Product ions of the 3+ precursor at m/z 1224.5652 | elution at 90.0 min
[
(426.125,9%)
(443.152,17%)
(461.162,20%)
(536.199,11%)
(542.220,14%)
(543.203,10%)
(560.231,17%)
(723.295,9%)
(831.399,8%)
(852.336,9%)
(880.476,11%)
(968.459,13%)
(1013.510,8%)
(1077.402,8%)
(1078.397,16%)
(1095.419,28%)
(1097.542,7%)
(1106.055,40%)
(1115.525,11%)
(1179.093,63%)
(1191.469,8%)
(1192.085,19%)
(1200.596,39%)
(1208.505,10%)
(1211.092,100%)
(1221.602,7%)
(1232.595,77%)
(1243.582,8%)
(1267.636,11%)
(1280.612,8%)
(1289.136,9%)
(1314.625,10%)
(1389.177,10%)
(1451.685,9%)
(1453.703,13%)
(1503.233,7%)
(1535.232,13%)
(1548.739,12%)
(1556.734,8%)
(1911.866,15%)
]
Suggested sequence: SGNSDVYENEIPGGQYTNLHFQAHSM[Oxidation]GLGSK[Carbamyl]FK (confidence 35%)
Measured neutral mass: 3670.674 Da
Identified fragments:
| m/z | ion |
|---|---|
| 1013.510 | y9 |
| 1221.602 | y11 |
| 1232.595 | y22²⁺ |
| 1289.136 | y23²⁺ |
| 1556.734 | y27²⁺ |
| 461.162 | b5 |
| 560.231 | b6 |
| 723.295 | b7 |
| 852.336 | b8 |
| 1095.419 | b10 |
| 1208.505 | b11 |
| 1200.596 | y22-CH4SO²⁺ |
| 1280.612 | y23-NH3²⁺ |
| 443.152 | b5-H2O |
| 542.220 | b6-H2O |
| 543.203 | b6-NH3 |
| 1077.402 | b10-H2O |
| 1078.397 | b10-NH3 |
| 1191.469 | b11-NH3 |
| 536.199 | internal-YENE |

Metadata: Species: Homo sapiens. Sample details: strain: SH-SY5Y; material: cells; genotype: stably expressing Tau minigene; treatment: GAPDH mRNA probe pull-down (control); extract: RNA antisense purification after UV crosslinking. Protease for the digest: trypsin. Spectra were recorded on Q Exactive HF using HCD fragmentation.